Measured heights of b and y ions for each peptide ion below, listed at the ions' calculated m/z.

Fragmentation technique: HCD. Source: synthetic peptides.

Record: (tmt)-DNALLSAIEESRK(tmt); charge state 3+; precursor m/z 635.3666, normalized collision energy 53
266.692/1 [y2++],
310.208/7 [y3++],
345.197/52 [b1],
374.729/2 [y4++],
376.276/48 [y1],
459.240/75 [b2],
530.277/100 [b3],
619.409/5 [y3],
643.361/50 [b4],
748.451/2 [y4],
756.445/12 [b5],
843.477/6 [b6],
877.494/1 [y5],
914.514/2 [b7],
1148.647/2 [y8]

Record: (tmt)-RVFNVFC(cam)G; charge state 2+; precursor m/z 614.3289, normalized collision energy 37
236.070/100 [y2],
373.729/98 [b4++],
383.138/18 [y3],
386.271/16 [b1],
423.263/82 [b5++],
496.798/59 [b6++],
576.813/20 [b7++],
632.408/4 [b3],
746.451/52 [b4],
845.519/45 [b5],
992.588/25 [b6]

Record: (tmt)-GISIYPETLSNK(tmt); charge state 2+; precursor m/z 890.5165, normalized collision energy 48
287.192/68 [b1],
376.276/16 [y1],
400.276/53 [b2],
487.308/100 [b3],
490.319/8 [y2],
577.351/12 [y3],
600.392/22 [b4],
690.435/3 [y4],
763.455/10 [b5],
791.482/2 [y5],
989.551/1 [b7],
1017.578/3 [y7]

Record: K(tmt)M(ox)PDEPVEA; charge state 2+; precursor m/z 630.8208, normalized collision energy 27
219.098/9 [y2],
359.194/4 [b4++],
415.219/60 [y4],
423.715/14 [b5++],
472.241/22 [b6++],
505.301/54 [b2],
521.776/49 [b7++],
586.297/67 [b8++],
717.380/11 [b4],
756.341/18 [y7],
846.423/100 [b5],
1042.544/16 [b7]